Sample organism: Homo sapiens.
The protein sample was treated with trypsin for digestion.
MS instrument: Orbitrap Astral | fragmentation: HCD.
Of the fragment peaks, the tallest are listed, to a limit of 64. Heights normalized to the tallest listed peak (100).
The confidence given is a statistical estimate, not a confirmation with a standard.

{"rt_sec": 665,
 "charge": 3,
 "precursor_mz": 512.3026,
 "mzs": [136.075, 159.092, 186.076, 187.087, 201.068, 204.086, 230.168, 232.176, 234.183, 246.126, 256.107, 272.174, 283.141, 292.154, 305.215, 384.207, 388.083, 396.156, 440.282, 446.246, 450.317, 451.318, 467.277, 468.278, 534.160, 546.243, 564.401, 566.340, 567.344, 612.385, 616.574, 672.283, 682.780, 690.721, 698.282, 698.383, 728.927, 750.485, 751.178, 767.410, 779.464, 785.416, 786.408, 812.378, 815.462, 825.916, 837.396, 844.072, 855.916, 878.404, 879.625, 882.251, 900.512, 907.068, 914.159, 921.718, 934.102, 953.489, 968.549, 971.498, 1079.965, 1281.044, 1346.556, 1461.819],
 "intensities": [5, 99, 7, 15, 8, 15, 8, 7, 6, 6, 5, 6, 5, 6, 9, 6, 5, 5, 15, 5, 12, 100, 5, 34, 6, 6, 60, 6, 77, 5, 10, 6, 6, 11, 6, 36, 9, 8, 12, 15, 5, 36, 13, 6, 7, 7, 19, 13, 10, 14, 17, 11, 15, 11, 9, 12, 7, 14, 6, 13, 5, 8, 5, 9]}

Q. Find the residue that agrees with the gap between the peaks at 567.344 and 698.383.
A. The peaks are 131.039 apart, matching methionine (M) with residue mass 131.040.

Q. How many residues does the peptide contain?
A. A total of 7 residues.

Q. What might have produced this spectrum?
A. (tmtpro)-YVMSWIK(tmtpro)
Conf.: very strong

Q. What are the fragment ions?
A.
* 136.075 = immonium Y
* 159.092 = immonium W
* 305.215 = intact tag
* 440.282 = a(1)
* 451.318 = y(1)
* 468.278 = b(1)
* 564.401 = y(2)
* 567.344 = b(2)
* 698.383 = b(3)
* 750.485 = y(3)
* 767.410 = b(4)-H2O
* 785.416 = b(4)
* 953.489 = b(5)-H2O
* 968.549 = y(5)
* 971.498 = b(5)

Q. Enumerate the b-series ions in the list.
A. b1, b2, b3, b4 and b5.

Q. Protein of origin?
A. Methionine aminopeptidase 2 (METAP2, P50579), residues 182 to 188.

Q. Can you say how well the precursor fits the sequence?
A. The m/z calculates to 512.3031, so the error is -1.0 ppm.